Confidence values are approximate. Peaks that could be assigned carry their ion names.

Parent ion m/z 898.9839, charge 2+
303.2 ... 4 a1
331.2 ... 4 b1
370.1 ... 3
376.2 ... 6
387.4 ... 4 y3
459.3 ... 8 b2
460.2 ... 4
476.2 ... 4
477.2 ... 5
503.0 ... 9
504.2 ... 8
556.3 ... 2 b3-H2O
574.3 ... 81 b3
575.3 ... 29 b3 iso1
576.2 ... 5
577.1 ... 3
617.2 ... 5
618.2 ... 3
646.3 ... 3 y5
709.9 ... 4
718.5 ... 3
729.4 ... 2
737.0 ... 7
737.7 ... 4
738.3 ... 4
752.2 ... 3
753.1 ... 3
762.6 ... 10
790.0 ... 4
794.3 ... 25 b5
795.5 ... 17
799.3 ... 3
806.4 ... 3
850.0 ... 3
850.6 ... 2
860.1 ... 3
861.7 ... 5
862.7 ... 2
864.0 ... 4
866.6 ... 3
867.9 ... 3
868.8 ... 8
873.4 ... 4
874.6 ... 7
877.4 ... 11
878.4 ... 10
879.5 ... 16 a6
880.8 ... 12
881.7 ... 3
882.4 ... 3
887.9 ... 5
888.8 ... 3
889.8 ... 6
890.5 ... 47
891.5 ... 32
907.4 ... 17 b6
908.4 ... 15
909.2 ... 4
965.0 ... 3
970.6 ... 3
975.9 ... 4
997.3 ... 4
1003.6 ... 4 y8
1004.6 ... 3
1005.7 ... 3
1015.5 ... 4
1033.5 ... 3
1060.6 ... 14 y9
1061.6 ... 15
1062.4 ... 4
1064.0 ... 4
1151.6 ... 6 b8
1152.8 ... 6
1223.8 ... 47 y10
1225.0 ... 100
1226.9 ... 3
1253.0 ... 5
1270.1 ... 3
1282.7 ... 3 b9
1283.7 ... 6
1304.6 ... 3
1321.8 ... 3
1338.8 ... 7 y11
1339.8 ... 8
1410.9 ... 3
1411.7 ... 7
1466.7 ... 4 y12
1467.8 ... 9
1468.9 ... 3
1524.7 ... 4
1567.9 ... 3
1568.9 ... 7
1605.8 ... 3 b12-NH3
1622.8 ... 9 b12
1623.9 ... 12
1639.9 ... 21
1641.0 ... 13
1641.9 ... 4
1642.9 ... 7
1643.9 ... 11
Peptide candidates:
1) (tmt)-TQDYGLPFMQLVR (prob. 99%)
Modified residues: a TMT 6/10/11-plex tag on the N-terminus; Molecular formula: C79[13C]4H130N19[15N]O22S; Monoisotopic mass: 1795.9494 Da; Matched intensity: 32%; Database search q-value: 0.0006; Protein: MFS transporter (PAPYR_7197, A0ABQ8UI42); Location: 301-313; Measured neutral mass: 1795.953 Da; Order not shown by the fragments: P7-F8, L11-V12

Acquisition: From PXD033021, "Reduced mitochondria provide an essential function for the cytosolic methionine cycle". The sample derives from Paratrimastix pyriformis. The sample: material: cells; tmt channels: differential centrifugation subcellular fractions (LOPIT). Enzyme used for proteolysis: trypsin. Instrument = Orbitrap Fusion; fragmentation = CID. Fragment masses are of low resolution, good to about 0.5 m/z.